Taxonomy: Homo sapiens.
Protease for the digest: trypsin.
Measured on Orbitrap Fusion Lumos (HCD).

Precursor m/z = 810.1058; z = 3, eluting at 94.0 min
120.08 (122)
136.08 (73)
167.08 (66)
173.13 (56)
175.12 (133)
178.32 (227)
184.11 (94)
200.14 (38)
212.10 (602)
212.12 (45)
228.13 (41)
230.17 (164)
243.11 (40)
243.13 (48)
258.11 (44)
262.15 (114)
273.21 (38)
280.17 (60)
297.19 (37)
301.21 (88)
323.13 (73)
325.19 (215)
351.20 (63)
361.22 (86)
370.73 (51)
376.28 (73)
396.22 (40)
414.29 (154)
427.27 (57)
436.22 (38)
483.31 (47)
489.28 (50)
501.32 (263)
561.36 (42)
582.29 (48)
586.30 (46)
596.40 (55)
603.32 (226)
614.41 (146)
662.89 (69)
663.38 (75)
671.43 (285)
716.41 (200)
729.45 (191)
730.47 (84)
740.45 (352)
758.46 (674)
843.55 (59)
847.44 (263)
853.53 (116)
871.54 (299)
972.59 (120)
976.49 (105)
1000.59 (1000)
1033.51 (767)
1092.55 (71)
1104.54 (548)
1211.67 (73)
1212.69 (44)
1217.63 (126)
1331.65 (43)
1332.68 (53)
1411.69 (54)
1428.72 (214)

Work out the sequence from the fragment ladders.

For precursor m/z 810.1058 and charge 3+: neutral mass 2427.296 Da.

Reading the y ions from the C-terminus, with water plus a proton (19.018) as the start:
y1 175.12: +156.10 = R
y2 262.15: +87.03 = S
y3 361.22: +99.07 = V
y4 489.28: +128.06 = Q
y5 603.32: +114.04 = N
y6 716.41: +113.09 = L/I
y7 847.44: +131.03 = M
y8 976.49: +129.05 = E
y9 1033.51: +57.02 = G
y10 1104.54: +71.03 = A
y11 1217.63: +113.09 = L/I
y13 1428.72: +211.09 = a mass that would fit N + P
What remains between the final y ion and the whole peptide (MH+)? 999.58 = a gap, not read here

Reading the b ions from the N-terminus, with a proton (1.007) as the start:
b1 301.21: +300.20 = A with the terminal +229.16
b2 414.29: +113.08 = L/I
b3 501.32: +87.03 = S
b4 614.41: +113.09 = L/I
b5 671.43: +57.02 = G
b6 758.46: +87.03 = S
b7 871.54: +113.08 = L/I
b8 1000.59: +129.05 = E
b10 1211.67: +211.08 = a mass that would fit N + P

Reading, N- to C-terminus: [+229.1629]-ALSLGSLE(211.08 Da)LAGEMLNQVSR (unresolved stretches are given as masses). Read L as L or I.

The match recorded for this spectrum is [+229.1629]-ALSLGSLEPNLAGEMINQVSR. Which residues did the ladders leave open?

211.08 = PN (calculated 211.096)
Calculated mass 2427.299 Da; observed 2427.296 Da.

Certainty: 99%
Ions assigned: {"1000.59": "b8", "1033.51": "y9", "758.46": "b6", "212.10": "int PN", "1104.54": "y10", "740.45": "b6-H2O", "871.54": "b7", "671.43": "b5", "501.32": "b3", "847.44": "y7", "603.32": "y5", "325.19": "int PNL", "1428.72": "y13", "716.41": "y6", "230.17": "cleaved tag", "414.29": "b2", "614.41": "b4", "175.12": "y1", "1217.63": "y11", "972.59": "a8", "853.53": "b7-H2O", "262.15": "y2", "976.49": "y8", "184.11": "int PN-CO", "301.21": "b1", "361.22": "y3", "730.47": "a6", "1211.67": "b10", "843.55": "a7", "596.40": "b4-H2O", "1411.69": "y13-NH3", "489.28": "y4", "243.13": "int LE", "582.29": "int PNLAGE", "483.31": "b3-H2O", "586.30": "y5-NH3", "258.11": "int AGE", "228.13": "int NL", "243.11": "int NQ", "396.22": "int PNLA", "273.21": "a1", "200.14": "int NL-CO"}